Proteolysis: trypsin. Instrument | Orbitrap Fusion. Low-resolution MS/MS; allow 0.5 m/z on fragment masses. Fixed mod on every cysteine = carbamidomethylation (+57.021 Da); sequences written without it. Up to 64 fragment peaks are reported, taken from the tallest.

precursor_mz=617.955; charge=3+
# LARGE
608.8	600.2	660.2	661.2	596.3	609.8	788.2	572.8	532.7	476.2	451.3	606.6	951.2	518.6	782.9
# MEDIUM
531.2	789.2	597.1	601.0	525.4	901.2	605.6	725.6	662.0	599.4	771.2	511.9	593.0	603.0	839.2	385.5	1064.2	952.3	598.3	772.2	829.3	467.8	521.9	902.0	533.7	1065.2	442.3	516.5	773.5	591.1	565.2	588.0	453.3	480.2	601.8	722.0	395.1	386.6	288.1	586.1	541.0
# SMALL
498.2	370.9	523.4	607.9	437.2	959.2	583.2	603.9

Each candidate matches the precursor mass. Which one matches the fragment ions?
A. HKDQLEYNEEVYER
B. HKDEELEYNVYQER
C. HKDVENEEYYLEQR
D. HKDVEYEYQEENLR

Final answer: D, HKDVEYEYQEENLR.

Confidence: 0.99
Peak assignments: 288.1 (y2); 531.2 (y4); 660.2 (y5); 788.2 (y6); 951.2 (y7); 476.2 (y7^2+); 480.2 (b4); 901.2 (b7); 451.3 (b7^2+); 532.7 (b8^2+); 725.6 (b11^2+); 782.9 (b12^2+); 839.2 (b13^2+); 771.2 (y6-NH3); 591.1 (b5-H2O); 789.2 (y6 isotope); 952.3 (y7 isotope)